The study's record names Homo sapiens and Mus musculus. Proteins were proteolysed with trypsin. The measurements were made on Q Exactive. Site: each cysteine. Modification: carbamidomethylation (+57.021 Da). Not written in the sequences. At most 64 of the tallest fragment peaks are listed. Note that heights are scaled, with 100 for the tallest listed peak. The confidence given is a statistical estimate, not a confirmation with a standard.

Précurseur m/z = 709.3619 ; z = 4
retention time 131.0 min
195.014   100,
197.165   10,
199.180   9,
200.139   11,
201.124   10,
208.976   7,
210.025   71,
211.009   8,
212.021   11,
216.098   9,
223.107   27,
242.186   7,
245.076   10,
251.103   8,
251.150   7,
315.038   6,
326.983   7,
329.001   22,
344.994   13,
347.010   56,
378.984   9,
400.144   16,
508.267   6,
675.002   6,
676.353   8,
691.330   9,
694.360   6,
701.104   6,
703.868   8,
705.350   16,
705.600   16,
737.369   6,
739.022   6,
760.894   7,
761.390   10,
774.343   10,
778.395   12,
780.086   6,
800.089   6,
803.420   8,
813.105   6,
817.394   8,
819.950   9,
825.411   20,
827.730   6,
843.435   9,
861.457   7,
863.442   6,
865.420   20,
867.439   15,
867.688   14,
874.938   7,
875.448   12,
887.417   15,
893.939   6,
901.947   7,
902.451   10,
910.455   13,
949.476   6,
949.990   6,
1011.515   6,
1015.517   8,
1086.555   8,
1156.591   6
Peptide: KIIKDGEQHEDLNEVAKLFNIHED
Reliability: 90%
Elemental formula: C124H196N34O42
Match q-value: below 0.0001
Measured neutral mass: 2833.418 Da
Ions assigned:
195.014   100 = unassigned,
197.165   10 = unassigned,
199.180   9 = unassigned,
200.139   11 = b5+++,
201.124   10 = unassigned,
208.976   7 = unassigned,
210.025   71 = unassigned,
211.009   8 = unassigned,
212.021   11 = unassigned,
216.098   9 = unassigned,
223.107   27 = unassigned,
242.186   7 = b2,
245.076   10 = y2-H2O,
251.103   8 = unassigned,
251.150   7 = unassigned,
315.038   6 = unassigned,
326.983   7 = unassigned,
329.001   22 = unassigned,
344.994   13 = unassigned,
347.010   56 = unassigned,
378.984   9 = unassigned,
400.144   16 = y3,
508.267   6 = y8++,
675.002   6 = unassigned,
676.353   8 = unassigned,
691.330   9 = unassigned,
694.360   6 = unassigned,
701.104   6 = unassigned,
703.868   8 = b12++,
705.350   16 = unassigned,
705.600   16 = unassigned,
737.369   6 = unassigned,
739.022   6 = unassigned,
760.894   7 = b13++,
761.390   10 = b13++ 13C,
774.343   10 = y6,
778.395   12 = unassigned,
780.086   6 = unassigned,
800.089   6 = unassigned,
803.420   8 = unassigned,
813.105   6 = unassigned,
817.394   8 = unassigned,
819.950   9 = unassigned,
825.411   20 = b14++,
827.730   6 = unassigned,
843.435   9 = unassigned,
861.457   7 = unassigned,
863.442   6 = unassigned,
865.420   20 = unassigned,
867.439   15 = unassigned,
867.688   14 = unassigned,
874.938   7 = b15++,
875.448   12 = unassigned,
887.417   15 = y7,
893.939   6 = unassigned,
901.947   7 = b16-NH3++,
902.451   10 = b16-NH3++ 13C,
910.455   13 = b16++,
949.476   6 = unassigned,
949.990   6 = unassigned,
1011.515   6 = unassigned,
1015.517   8 = y8,
1086.555   8 = y9,
1156.591   6 = unassigned